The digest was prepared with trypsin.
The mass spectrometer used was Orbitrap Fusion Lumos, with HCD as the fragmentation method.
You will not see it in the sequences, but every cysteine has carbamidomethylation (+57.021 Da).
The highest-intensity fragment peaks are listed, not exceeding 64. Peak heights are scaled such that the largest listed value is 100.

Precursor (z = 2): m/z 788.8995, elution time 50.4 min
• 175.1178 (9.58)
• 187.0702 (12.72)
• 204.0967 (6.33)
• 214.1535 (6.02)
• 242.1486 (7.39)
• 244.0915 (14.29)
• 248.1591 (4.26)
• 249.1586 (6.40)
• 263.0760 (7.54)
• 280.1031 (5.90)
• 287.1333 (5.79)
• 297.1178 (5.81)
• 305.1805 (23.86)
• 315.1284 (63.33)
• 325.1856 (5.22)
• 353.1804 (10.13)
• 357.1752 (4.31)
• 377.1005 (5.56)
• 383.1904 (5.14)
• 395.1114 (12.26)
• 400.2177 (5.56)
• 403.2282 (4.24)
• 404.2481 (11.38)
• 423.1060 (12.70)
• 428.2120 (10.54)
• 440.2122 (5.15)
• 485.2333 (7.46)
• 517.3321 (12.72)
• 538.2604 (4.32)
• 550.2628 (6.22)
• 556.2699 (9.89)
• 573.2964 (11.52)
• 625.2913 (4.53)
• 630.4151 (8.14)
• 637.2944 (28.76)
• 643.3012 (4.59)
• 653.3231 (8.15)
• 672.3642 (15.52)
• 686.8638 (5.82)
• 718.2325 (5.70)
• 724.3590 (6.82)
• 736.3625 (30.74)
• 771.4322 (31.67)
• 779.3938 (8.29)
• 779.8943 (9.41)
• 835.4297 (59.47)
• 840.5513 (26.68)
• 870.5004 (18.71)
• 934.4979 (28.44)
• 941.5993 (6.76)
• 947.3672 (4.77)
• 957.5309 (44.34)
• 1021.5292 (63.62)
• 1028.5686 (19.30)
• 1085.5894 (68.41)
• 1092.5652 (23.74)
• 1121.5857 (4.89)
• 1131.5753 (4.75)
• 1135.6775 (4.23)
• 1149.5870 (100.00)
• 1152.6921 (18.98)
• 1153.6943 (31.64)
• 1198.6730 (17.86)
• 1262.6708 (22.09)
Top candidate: ADQLGASVVVSM(ox)VER
Probability correct: 0.99
PTMs: oxidation on M12; Formula: C65H113N19O24S; Precursor mass error: -5.2 ppm; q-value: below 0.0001; Measured neutral mass: 1575.784 Da
Fragment ions: 175.12 is y1; 187.07 is b2; 214.15 is internal QL-CO; 242.15 is internal QL; 244.09 is internal DQ; 287.13 is a3; 297.12 is b3-H2O; 315.13 is b3; 357.18 is internal DQL; 400.22 is a4; 403.23 is y3; 428.21 is b4; 485.23 is b5; 538.26 is b6-H2O; 550.26 is y4; 556.27 is b6; 573.30 is y5-CH4SO; 625.29 is b7-H2O; 637.29 is y5; 643.30 is b7; 672.36 is y6-CH4SO; 686.86 is y13-H2O 2+; 724.36 is b8-H2O; 736.36 is y6; 771.43 is y7-CH4SO; 779.89 is precursor-H2O 2+; 835.43 is y7; 870.50 is y8-CH4SO; 934.50 is y8; 957.53 is y9-CH4SO; 1021.53 is y9; 1028.57 is y10-CH4SO; 1085.59 is y11-CH4SO; 1092.57 is y10; 1131.58 is y11-H2O; 1149.59 is y11; 1198.67 is y12-CH4SO; 1262.67 is y12